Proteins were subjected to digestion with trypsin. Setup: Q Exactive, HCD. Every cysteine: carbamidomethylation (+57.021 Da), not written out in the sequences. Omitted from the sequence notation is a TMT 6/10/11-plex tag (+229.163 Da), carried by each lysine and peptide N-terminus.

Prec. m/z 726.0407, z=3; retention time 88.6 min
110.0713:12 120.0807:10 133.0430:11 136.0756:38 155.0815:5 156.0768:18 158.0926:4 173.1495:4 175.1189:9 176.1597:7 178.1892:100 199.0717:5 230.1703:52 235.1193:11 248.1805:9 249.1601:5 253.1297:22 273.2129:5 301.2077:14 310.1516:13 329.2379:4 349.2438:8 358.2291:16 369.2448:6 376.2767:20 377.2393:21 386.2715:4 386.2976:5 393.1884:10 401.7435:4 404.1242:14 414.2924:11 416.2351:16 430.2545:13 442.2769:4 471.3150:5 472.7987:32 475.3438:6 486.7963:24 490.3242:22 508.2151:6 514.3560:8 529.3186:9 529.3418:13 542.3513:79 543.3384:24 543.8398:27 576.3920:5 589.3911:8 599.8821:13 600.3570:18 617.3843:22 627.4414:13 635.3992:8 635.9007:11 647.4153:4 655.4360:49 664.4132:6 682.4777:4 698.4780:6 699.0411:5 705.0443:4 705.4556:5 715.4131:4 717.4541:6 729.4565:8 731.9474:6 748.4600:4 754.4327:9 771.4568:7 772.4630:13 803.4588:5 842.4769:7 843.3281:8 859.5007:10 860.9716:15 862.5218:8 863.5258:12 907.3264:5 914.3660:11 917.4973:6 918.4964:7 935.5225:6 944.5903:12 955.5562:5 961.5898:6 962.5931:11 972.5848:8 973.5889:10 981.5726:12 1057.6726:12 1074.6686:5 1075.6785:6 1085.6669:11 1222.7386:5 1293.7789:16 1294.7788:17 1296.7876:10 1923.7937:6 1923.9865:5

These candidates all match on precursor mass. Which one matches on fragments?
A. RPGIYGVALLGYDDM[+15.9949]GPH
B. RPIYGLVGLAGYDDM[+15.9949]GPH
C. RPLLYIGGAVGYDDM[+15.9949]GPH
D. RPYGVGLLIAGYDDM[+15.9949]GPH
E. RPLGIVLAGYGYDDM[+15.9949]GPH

D, i.e. RPYGVGLLIAGYDDM[+15.9949]GPH. Matched b and y ions stand at 9 for A, 10 for B, 7 for C, 15 for D and 7 for E.

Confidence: 99%
Identified fragments: 110.0713 -> imm(H), 136.0756 -> imm(Y), 156.0768 -> y1, 230.1703 -> cleaved tag, 235.1193 -> y2-H2O, 253.1297 -> y2, 310.1516 -> y3, 386.2715 -> b1, 393.1884 -> y4-CH4SO, 401.7435 -> b5(2+), 430.2545 -> b6(2+), 486.7963 -> b7(2+), 508.2151 -> y5-CH4SO, 543.3384 -> b8(2+), 543.8398 -> b8(2+) isotope, 599.8821 -> b9(2+), 635.3992 -> b10(2+), 635.9007 -> b10(2+) isotope, 842.4769 -> b6-NH3, 843.3281 -> y8-CH4SO, 859.5007 -> b6, 907.3264 -> y8, 914.3660 -> y9-CH4SO, 944.5903 -> a7, 955.5562 -> b7-NH3, 972.5848 -> b7, 973.5889 -> b7 isotope, 1057.6726 -> a8, 1085.6669 -> b8, 1923.9865 -> b16